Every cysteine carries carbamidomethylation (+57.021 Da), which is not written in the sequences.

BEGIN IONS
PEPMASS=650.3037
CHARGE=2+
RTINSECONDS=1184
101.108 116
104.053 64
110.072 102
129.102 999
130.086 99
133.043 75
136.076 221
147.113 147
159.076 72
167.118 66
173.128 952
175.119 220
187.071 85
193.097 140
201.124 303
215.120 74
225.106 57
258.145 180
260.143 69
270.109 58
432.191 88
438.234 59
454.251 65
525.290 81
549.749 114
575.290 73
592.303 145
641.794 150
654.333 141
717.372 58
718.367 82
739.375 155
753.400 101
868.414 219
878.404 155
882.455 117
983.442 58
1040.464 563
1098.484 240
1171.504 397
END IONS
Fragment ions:
y1 +R: 175.12
y6: 592.30
y7 +F: 739.38
y8 +E: 868.41
y9 +D: 983.44
y10 +G: 1040.46
y11 +M: 1171.50
b2 +KM: 260.14
b4 +GD: 432.19
a1: 101.11
prec-NH3++: 641.79
M immonium: 104.05
Hits: {"KMGDEFGTTTGR": "99%"}
Mods: none
Error: +0.3 ppm
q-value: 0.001
Order taken from the database: G7-G11

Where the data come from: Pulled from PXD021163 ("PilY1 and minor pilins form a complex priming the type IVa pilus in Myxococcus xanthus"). The sample was obtained from Myxococcus xanthus DK 1622. The sample: strain: DK1622 derivative. Digestion was done with trypsin. Acquisition instrument: Q Exactive.